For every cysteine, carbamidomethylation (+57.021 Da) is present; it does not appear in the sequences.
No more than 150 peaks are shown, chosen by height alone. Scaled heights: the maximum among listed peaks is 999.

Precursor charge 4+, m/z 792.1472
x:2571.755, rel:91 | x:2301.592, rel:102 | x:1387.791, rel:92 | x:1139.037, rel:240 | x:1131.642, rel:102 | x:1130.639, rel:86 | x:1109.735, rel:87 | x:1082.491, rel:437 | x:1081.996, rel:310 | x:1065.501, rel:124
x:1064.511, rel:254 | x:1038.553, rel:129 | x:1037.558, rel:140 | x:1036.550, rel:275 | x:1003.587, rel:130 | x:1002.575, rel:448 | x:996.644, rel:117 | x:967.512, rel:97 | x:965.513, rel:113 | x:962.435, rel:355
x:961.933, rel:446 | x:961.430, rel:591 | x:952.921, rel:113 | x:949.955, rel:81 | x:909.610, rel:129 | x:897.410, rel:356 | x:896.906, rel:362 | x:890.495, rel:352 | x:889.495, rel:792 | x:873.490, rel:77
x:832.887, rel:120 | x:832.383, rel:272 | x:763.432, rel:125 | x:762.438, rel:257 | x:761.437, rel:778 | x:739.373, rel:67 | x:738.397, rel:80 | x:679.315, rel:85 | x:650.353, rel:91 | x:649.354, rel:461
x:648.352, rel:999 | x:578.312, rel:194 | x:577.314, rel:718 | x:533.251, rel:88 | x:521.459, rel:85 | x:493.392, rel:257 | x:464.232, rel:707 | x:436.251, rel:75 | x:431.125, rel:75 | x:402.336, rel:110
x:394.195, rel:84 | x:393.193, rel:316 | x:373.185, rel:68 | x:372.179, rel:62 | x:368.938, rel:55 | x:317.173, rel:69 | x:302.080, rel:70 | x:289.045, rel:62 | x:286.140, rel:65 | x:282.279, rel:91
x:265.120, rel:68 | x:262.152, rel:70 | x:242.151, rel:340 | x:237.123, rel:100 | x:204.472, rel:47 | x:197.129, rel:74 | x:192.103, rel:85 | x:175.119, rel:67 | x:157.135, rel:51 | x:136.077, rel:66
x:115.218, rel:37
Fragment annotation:
- 136.08: Imm-Y
- 175.12: y1
- 237.12: a2
- 242.15: int(LQ)
- 262.15: y2
- 265.12: b2
- 372.18: int(EEL)
- 393.19: y3
- 394.20: y3 isotope
- 464.23: y4
- 577.31: y5
- 648.35: y6
- 649.35: y6 isotope
- 650.35: y6 2nd isotope
- 761.44: y7
- 762.44: y7 isotope
- 832.38: b15++
- 832.89: b15++ isotope
- 889.50: y8
- 890.50: y8 isotope
- 896.91: b16++
- 897.41: b16++ isotope
- 952.92: b17-NH3++
- 961.43: b17++
- 961.93: b17++ isotope
- 962.44: b17++ 2nd isotope
- 1002.58: y9
- 1003.59: y9 isotope
- 1064.51: b9
- 1082.00: b19++
- 1082.49: b19++ isotope
- 1130.64: y10
- 1131.64: y10 isotope
ID: YTSDLEQARPQTSGEEELQLQLALAMSR isolated at M+1
Conf.: probable
Modified residues: none
Theoretical neutral mass: 3163.5456 Da
Matched intensity: 73%
Neutral mass: 3164.560 Da (M+1 peak)
Order taken from the database: Y1-T2, S3-R9, P10-E15

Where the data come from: Material from Homo sapiens was analysed. Digested with trypsin. Precursor fragmentation: HCD.